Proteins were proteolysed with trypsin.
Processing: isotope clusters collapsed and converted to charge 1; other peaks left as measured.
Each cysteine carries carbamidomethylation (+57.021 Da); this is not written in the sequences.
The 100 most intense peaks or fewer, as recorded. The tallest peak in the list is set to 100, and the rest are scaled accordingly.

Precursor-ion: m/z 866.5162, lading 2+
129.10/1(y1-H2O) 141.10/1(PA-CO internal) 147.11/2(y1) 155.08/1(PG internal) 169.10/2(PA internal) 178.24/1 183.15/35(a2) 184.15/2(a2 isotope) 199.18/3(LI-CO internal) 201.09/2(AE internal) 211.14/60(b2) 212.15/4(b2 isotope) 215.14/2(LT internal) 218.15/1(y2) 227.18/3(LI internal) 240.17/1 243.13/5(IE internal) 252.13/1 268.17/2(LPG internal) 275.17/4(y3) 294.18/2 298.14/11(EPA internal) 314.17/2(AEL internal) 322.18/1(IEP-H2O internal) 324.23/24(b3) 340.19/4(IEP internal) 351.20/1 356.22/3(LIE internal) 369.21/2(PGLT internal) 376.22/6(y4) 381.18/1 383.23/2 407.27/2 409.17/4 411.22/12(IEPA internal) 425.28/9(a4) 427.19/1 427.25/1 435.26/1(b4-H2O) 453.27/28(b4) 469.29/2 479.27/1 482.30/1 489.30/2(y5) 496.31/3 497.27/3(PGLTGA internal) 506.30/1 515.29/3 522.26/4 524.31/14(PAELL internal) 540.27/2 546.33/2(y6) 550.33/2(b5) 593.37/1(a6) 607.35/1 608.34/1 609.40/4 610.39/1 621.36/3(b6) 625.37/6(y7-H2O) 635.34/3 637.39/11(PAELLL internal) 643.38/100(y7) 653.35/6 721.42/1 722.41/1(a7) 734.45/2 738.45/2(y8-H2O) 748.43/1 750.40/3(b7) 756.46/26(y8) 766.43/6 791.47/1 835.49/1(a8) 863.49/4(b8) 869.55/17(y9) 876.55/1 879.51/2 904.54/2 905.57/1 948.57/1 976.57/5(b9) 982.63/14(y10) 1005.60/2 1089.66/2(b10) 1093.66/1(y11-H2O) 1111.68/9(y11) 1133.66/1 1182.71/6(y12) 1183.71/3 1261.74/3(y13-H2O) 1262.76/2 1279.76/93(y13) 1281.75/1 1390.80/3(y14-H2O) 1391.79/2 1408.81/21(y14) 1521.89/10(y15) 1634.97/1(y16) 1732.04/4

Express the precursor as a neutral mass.
1731.018 Da; that is (m/z − 1.00728) times 2.

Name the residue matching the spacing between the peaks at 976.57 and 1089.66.
The separation is 113.09, consistent with leucine or isoleucine (L/I) at residue mass 113.08.

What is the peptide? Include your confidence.
1) PLIEPAELLLPGLTGAK - 0.99

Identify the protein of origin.
Tetratricopeptide repeat protein 14 homolog isoform X1 (LOC118273012, A0A9R0D9L1, Spodoptera frugiperda), residues 436 to 452; the same sequence is also encoded elsewhere (other genes: 3).

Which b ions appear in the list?
b2, b3, b4, b5, b6, b7, b8, b9 and b10.

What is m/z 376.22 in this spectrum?
m/z 376.22 is labelled y4, which refers to the last 4 residues (TGAK), charge 1+.

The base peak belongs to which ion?
What appears at m/z 643.38 is y7, namely the last 7 residues (PGLTGAK), charge 1+.